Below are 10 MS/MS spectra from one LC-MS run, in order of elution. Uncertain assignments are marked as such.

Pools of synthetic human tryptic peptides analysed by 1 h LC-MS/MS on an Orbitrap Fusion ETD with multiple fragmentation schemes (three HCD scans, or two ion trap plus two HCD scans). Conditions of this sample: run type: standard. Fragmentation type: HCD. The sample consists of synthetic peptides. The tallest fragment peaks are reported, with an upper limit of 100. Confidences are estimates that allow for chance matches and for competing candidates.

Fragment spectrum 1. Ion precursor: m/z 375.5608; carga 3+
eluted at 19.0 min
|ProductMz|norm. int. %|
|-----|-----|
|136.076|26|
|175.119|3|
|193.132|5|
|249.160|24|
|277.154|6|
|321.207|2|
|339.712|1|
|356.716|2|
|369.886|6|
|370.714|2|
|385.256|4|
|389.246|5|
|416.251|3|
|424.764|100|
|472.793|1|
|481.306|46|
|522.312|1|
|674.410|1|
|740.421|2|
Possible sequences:
* YLAVRHPLR: 0.99
Error: -0.8 ppm
Backbone bonds with an ion: 7 of 8
Ions assigned:
m/z 136.076: immonium Y
m/z 175.119: y1
m/z 193.132: y3^2+
m/z 249.160: a2
m/z 277.154: b2
m/z 321.207: y8^3+
m/z 339.712: y5^2+
m/z 369.886: precursor-NH3^3+
m/z 370.714: b6^2+
m/z 385.256: y3
m/z 389.246: y6^2+
m/z 416.251: y7-NH3^2+
m/z 424.764: y7^2+
m/z 472.793: y8-NH3^2+
m/z 481.306: y8^2+
m/z 522.312: y4
m/z 740.421: b6

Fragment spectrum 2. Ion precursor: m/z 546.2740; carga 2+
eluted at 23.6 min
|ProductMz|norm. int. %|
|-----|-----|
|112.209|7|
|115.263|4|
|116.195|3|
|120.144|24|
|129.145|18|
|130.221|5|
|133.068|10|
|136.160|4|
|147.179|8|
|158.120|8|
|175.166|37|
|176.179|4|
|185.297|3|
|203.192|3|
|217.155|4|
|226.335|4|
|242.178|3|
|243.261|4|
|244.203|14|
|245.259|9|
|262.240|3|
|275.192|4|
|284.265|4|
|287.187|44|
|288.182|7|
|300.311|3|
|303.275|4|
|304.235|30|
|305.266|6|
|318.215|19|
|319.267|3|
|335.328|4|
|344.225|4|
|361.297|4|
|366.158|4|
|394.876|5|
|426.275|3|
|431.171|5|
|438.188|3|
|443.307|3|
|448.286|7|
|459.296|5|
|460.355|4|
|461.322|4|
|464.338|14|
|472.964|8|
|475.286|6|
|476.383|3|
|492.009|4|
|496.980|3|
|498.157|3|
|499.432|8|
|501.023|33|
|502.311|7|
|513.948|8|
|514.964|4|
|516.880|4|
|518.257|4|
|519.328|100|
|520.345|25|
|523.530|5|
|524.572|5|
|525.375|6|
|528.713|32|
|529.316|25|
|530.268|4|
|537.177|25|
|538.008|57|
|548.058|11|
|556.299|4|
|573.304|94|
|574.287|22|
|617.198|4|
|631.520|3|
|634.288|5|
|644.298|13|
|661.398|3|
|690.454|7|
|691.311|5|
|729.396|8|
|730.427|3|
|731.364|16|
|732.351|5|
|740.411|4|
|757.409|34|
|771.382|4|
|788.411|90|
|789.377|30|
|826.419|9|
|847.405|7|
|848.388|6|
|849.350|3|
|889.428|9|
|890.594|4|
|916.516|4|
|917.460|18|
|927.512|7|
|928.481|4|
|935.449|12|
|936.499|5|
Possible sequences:
* FRGPDALC(cam)R: 0.90
Error: -0.7 ppm
Backbone bonds with an ion: 3 of 8
Ions assigned:
m/z 634.288: y5
m/z 731.364: y6
m/z 757.409: b7

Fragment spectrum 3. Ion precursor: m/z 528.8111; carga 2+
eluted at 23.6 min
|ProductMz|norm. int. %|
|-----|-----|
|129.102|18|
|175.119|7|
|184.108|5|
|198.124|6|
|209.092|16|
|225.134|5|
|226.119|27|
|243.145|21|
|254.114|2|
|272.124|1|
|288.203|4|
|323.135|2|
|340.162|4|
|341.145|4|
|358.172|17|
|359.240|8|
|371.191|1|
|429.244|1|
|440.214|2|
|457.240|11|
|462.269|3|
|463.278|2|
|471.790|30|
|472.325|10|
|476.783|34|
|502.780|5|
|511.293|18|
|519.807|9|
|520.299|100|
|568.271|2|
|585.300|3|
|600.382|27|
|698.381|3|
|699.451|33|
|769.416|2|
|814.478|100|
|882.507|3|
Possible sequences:
* NKDVQLAIR: 0.99
Error: -1.0 ppm
Backbone bonds with an ion: 8 of 8
Ions assigned:
m/z 175.119: y1
m/z 225.134: b2-H2O
m/z 226.119: b2-NH3
m/z 243.145: b2
m/z 288.203: y2
m/z 340.162: b3-H2O
m/z 341.145: b3-NH3
m/z 358.172: b3
m/z 359.240: y3
m/z 429.244: a4
m/z 440.214: b4-NH3
m/z 457.240: b4
m/z 463.278: y8-NH3^2+
m/z 471.790: y8^2+
m/z 472.325: y4
m/z 519.807: precursor-H2O^2+
m/z 520.299: precursor-NH3^2+
m/z 568.271: b5-NH3
m/z 585.300: b5
m/z 600.382: y5
m/z 698.381: b6
m/z 699.451: y6
m/z 769.416: b7
m/z 814.478: y7
m/z 882.507: b8

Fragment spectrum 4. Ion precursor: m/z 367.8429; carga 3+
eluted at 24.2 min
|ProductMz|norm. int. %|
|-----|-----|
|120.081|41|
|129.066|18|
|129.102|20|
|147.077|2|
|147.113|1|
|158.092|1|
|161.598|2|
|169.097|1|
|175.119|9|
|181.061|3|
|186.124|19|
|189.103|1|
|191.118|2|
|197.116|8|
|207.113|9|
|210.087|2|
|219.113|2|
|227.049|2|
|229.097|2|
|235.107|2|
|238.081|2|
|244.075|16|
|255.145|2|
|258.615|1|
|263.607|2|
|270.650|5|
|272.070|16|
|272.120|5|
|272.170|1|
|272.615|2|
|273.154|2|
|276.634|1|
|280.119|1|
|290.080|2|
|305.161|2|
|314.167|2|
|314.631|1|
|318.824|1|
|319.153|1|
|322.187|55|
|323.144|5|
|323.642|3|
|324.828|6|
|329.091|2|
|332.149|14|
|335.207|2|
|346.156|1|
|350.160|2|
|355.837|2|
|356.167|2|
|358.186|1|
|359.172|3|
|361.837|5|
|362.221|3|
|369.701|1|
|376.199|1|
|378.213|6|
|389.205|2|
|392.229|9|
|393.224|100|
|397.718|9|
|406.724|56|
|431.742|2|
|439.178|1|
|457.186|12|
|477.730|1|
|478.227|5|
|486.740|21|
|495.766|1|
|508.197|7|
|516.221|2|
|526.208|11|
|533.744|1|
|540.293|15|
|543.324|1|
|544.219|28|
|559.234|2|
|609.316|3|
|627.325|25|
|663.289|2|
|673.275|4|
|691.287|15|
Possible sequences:
* EC(cam)GKSFAFR: 0.99
Error: -0.4 ppm
Backbone bonds with an ion: 8 of 8
Ions assigned:
m/z 120.081: immonium F
m/z 158.092: y1-NH3
m/z 161.598: y2^2+
m/z 175.119: y1
m/z 186.124: int. GK
m/z 191.118: int. FA-CO
m/z 197.116: y3^2+
m/z 207.113: int. SF-CO
m/z 219.113: int. FA
m/z 229.097: b4-H2O^2+
m/z 235.107: int. SF
m/z 255.145: int. GKS-H2O
m/z 270.650: y4^2+
m/z 272.070: b2-H2O
m/z 272.615: b5-H2O^2+
m/z 273.154: int. GKS
m/z 290.080: b2
m/z 305.161: y2-NH3
m/z 314.167: y5^2+
m/z 322.187: y2
m/z 324.828: y8^3+
m/z 329.091: b3-H2O
m/z 346.156: int. C(cam)GK
m/z 361.837: precursor-H2O^3+
m/z 369.701: y6-NH3^2+
m/z 376.199: y3-NH3
m/z 378.213: y6^2+
m/z 393.224: y3
m/z 397.718: y7-H2O^2+
m/z 406.724: y7^2+
m/z 457.186: b4-H2O
m/z 477.730: y8-H2O^2+
m/z 478.227: y8-NH3^2+
m/z 486.740: y8^2+
m/z 540.293: y4
m/z 544.219: b5-H2O
m/z 609.316: y5-H2O
m/z 627.325: y5
m/z 691.287: b6-H2O

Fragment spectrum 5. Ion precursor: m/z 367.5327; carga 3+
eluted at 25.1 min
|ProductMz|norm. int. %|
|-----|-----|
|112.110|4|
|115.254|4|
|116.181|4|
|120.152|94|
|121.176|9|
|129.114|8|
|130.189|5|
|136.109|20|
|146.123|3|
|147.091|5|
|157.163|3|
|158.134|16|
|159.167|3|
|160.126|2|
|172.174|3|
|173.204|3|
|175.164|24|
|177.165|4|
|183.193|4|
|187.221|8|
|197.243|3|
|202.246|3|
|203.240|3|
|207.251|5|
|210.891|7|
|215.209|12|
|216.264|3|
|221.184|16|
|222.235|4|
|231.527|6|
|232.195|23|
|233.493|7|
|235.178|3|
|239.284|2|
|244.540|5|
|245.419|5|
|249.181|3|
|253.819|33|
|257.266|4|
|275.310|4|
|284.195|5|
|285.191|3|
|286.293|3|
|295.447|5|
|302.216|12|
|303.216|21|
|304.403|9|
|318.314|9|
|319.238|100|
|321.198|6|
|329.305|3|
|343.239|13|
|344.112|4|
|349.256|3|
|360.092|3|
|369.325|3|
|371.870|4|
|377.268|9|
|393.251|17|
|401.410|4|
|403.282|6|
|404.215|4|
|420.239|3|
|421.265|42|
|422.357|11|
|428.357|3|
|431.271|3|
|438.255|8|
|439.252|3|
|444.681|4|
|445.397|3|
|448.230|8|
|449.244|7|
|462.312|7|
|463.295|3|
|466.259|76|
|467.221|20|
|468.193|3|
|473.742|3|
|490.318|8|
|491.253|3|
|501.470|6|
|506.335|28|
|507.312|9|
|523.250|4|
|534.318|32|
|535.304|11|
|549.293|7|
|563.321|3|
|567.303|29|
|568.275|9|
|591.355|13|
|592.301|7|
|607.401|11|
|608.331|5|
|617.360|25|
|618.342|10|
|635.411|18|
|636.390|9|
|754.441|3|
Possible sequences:
* YRTITFSGR: 0.60
Ions assigned:
m/z 129.114: immonium R
m/z 448.230: y4-H2O

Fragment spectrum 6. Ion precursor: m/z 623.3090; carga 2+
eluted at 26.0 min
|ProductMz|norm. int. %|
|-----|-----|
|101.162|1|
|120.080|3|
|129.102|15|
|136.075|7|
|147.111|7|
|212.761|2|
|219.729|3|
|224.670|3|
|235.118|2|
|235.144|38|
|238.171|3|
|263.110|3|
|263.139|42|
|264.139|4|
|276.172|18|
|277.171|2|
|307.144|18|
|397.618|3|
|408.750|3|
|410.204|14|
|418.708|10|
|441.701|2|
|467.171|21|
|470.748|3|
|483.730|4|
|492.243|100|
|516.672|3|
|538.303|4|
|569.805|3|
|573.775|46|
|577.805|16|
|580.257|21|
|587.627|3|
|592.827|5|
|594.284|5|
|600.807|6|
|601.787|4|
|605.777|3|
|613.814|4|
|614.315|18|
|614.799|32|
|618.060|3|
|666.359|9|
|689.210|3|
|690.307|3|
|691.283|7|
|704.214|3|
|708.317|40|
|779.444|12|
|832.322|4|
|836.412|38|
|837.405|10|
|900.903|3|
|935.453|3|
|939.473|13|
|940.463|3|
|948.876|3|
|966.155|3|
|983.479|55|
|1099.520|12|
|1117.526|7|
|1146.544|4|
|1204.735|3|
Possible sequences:
* VYFKQLC(cam)C(cam)K: 0.99
Error: -0.9 ppm
Backbone bonds with an ion: 8 of 8
Ions assigned:
m/z 120.080: immonium F
m/z 129.102: y1-H2O
m/z 136.075: immonium Y
m/z 147.111: y1
m/z 235.144: a2
m/z 263.139: b2
m/z 276.172: int. FK
m/z 307.144: y2
m/z 410.204: b3
m/z 418.708: y6^2+
m/z 467.171: y3
m/z 483.730: y7-NH3^2+
m/z 492.243: y7^2+
m/z 538.303: b4
m/z 573.775: y8^2+
m/z 580.257: y4
m/z 614.799: precursor-NH3^2+
m/z 666.359: b5
m/z 691.283: y5-NH3
m/z 708.317: y5
m/z 779.444: b6
m/z 836.412: y6
m/z 939.473: b7
m/z 983.479: y7
m/z 1146.544: y8

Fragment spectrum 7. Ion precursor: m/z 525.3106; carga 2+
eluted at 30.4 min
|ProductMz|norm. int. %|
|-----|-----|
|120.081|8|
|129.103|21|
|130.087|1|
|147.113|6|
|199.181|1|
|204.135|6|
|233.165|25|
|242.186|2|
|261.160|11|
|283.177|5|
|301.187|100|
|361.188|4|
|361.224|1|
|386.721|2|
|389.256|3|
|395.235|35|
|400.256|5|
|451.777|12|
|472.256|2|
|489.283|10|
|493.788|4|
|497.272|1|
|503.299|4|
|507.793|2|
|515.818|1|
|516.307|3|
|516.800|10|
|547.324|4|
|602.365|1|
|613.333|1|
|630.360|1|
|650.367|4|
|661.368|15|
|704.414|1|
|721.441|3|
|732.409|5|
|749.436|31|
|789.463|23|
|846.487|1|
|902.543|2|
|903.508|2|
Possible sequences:
* FLKNFVPGK: 0.99
Error: -0.3 ppm
Backbone bonds with an ion: 8 of 8
Ions assigned:
m/z 120.081: immonium F
m/z 129.103: y1-H2O
m/z 130.087: y1-NH3
m/z 147.113: y1
m/z 204.135: y2
m/z 233.165: a2
m/z 242.186: int. LK
m/z 261.160: b2
m/z 283.177: y3-H2O
m/z 301.187: y3
m/z 361.188: int. NFV
m/z 386.721: y7-NH3^2+
m/z 389.256: b3
m/z 395.235: y7^2+
m/z 400.256: y4
m/z 451.777: y8^2+
m/z 489.283: int. KNFV
m/z 503.299: b4
m/z 516.307: precursor-H2O^2+
m/z 516.800: precursor-NH3^2+
m/z 547.324: y5
m/z 650.367: b5
m/z 661.368: y6
m/z 721.441: a6
m/z 732.409: b6-NH3
m/z 749.436: b6
m/z 789.463: y7
m/z 846.487: b7
m/z 902.543: y8
m/z 903.508: b8

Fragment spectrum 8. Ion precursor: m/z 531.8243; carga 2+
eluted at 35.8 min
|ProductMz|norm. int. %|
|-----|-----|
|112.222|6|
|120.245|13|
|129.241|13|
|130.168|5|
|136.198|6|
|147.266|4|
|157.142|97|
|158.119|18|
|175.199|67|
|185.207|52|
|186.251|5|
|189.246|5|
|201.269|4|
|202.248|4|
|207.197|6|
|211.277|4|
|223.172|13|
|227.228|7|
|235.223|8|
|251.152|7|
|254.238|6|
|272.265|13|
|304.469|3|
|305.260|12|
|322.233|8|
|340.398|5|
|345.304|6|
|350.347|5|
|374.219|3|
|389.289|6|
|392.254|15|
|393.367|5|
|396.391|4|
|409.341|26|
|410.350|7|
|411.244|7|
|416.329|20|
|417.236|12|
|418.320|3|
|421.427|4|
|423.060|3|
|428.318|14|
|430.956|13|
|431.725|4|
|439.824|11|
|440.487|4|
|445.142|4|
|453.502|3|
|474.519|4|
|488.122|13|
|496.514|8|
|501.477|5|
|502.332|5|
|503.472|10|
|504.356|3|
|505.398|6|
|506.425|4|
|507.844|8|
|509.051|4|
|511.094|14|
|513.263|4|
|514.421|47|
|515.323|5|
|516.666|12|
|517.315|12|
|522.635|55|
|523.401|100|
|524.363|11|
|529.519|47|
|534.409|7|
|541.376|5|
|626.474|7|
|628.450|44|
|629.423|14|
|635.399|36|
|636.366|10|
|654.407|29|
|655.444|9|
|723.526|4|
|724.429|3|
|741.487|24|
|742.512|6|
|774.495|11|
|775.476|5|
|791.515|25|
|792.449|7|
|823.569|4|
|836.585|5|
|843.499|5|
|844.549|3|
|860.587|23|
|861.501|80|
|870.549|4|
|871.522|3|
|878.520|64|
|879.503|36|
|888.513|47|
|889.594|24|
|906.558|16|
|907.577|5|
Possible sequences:
* ALSRLISFR: 0.80
Ions assigned:
m/z 635.399: y5
m/z 724.429: b7-NH3
m/z 861.501: y7-NH3
m/z 878.520: y7
m/z 888.513: b8

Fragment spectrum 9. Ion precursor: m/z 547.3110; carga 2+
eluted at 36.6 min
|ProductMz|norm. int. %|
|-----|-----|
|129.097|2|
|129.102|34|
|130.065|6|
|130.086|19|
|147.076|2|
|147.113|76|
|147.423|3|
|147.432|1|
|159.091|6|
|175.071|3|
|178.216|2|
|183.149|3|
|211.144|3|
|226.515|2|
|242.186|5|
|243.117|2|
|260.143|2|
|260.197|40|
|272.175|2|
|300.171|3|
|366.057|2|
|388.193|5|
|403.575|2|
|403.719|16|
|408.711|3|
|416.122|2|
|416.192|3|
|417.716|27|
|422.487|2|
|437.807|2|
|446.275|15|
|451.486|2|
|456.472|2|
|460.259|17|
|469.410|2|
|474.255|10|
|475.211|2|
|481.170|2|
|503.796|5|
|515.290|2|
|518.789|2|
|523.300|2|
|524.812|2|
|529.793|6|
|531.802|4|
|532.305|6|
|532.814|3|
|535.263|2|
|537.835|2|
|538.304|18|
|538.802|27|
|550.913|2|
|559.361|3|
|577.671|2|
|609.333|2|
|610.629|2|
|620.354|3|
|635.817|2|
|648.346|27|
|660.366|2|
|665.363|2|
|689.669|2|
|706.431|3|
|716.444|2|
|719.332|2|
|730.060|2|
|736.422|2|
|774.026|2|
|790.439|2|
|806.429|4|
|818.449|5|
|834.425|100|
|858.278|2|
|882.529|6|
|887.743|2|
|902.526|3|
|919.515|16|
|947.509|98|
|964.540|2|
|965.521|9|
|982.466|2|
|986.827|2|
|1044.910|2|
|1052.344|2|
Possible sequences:
* SSGRFLWIK: 0.99
Error: -0.5 ppm
Backbone bonds with an ion: 7 of 8
Ions assigned:
m/z 129.102: y1-H2O
m/z 130.086: y1-NH3
m/z 147.076: a2
m/z 147.113: y1
m/z 159.091: immonium W
m/z 175.071: b2
m/z 242.186: y2-H2O
m/z 260.197: y2
m/z 272.175: int. LW-CO
m/z 300.171: int. LW
m/z 388.193: b4
m/z 408.711: b7-H2O^2+
m/z 417.716: b7^2+
m/z 446.275: y3
m/z 474.255: b8^2+
m/z 503.796: y8^2+
m/z 535.263: b5
m/z 538.304: precursor-H2O^2+
m/z 538.802: precursor-NH3^2+
m/z 559.361: y4
m/z 620.354: a6
m/z 648.346: b6
m/z 706.431: y5
m/z 806.429: a7
m/z 834.425: b7
m/z 902.526: y7-NH3
m/z 919.515: a8
m/z 947.509: b8

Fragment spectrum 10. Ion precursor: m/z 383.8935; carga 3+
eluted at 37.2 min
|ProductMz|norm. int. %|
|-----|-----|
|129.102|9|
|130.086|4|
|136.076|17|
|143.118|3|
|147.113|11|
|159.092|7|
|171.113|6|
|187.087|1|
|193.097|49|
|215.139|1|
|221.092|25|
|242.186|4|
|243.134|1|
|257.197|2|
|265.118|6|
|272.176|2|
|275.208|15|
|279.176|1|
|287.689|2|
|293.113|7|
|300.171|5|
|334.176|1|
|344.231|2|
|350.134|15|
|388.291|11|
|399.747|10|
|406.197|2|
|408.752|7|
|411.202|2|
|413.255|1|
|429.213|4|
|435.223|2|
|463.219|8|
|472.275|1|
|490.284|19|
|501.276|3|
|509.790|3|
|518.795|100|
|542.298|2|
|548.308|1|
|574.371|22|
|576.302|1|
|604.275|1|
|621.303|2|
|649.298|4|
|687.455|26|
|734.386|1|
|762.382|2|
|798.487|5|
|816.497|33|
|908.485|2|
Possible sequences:
* IGYELWIKK: 0.99
Error: -0.6 ppm
Backbone bonds with an ion: 8 of 8
Ions assigned:
m/z 129.102: y1-H2O
m/z 130.086: y1-NH3
m/z 136.076: immonium Y
m/z 143.118: a2
m/z 147.113: y1
m/z 159.092: immonium W
m/z 171.113: b2
m/z 193.097: int. GY-CO
m/z 215.139: int. EL-CO
m/z 221.092: int. GY
m/z 242.186: int. IK
m/z 243.134: int. EL
m/z 257.197: y2-H2O
m/z 265.118: int. YE-CO
m/z 272.176: int. LW-CO
m/z 275.208: y2
m/z 279.176: y4-NH3^2+
m/z 287.689: y4^2+
m/z 293.113: int. YE
m/z 300.171: int. LW
m/z 334.176: b3
m/z 344.231: y5^2+
m/z 350.134: int. GYE
m/z 388.291: y3
m/z 399.747: y6-H2O^2+
m/z 406.197: int. YEL
m/z 408.752: y6^2+
m/z 411.202: int. ELW-H2O
m/z 413.255: int. LWI
m/z 429.213: int. ELW
m/z 435.223: a4
m/z 463.219: b4
m/z 490.284: y7^2+
m/z 509.790: y8-H2O^2+
m/z 518.795: y8^2+
m/z 542.298: int. ELWI
m/z 548.308: a5
m/z 574.371: y4
m/z 576.302: b5
m/z 687.455: y5
m/z 734.386: a6
m/z 762.382: b6
m/z 798.487: y6-H2O
m/z 816.497: y6